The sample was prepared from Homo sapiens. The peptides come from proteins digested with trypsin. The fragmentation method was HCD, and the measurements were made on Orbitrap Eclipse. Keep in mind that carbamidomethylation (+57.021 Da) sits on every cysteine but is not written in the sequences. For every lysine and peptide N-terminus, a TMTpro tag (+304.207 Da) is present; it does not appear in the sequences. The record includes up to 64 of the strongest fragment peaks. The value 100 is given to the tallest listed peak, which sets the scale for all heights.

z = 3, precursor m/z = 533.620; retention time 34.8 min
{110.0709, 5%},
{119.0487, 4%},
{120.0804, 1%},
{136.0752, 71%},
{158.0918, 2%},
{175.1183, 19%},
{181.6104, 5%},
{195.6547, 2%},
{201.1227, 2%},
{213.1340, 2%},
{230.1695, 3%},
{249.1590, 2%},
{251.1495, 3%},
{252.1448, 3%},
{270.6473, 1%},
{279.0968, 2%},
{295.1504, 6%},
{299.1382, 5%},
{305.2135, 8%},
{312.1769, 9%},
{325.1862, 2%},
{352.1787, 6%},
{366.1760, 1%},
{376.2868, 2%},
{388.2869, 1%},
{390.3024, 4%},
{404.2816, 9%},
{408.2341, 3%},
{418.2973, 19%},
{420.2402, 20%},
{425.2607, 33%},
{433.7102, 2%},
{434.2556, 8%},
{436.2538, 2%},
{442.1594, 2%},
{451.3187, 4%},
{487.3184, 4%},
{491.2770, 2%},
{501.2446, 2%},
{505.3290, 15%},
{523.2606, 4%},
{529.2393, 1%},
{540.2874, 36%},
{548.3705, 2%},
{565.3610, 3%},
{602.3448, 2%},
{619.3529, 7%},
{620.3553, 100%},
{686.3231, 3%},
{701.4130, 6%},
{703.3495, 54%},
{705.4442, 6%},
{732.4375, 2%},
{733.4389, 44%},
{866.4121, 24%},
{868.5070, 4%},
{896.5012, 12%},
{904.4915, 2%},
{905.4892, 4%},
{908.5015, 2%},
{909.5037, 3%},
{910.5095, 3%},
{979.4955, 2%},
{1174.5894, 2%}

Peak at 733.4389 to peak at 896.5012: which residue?
The residue matching the gap of 163.0623 is tyrosine (Y), residue mass 163.0633.

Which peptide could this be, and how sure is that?
LSDLYYDIHR - confident

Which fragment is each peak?
620.3553 b3, 136.0752 imm. Y, 703.3495 y5, 733.4389 b4, 540.2874 y4, 425.2607 y3, 866.4121 y6, 418.2973 b1, 175.1183 y1, 505.3290 b2, 896.5012 b5, 312.1769 y2, 305.2135 whole tag, 705.4442 a4, 295.1504 y2-NH3, 352.1787 y5(2+), 110.0709 imm. H, 390.3024 a1, 487.3184 b2-H2O, 523.2606 y4-NH3, 868.5070 a5, 686.3231 y5-NH3, 408.2341 y3-NH3, 251.1495 internal-IH, 979.4955 y7, 433.7102 y6(2+), 442.1594 internal-YYD, 213.1340 y3(2+), 158.0918 y1-NH3, 1174.5894 b7, 279.0968 internal-YD, 602.3448 b3-H2O, 366.1760 internal-DIH, 270.6473 y4(2+), 529.2393 internal-YDIH

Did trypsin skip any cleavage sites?
No missed cleavages.

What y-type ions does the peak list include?
y1, y2, y3, y4, y5, y6 and y7.

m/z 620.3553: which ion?
m/z 620.3553 represents b3, namely the first 3 residues (LSD), charge 1+.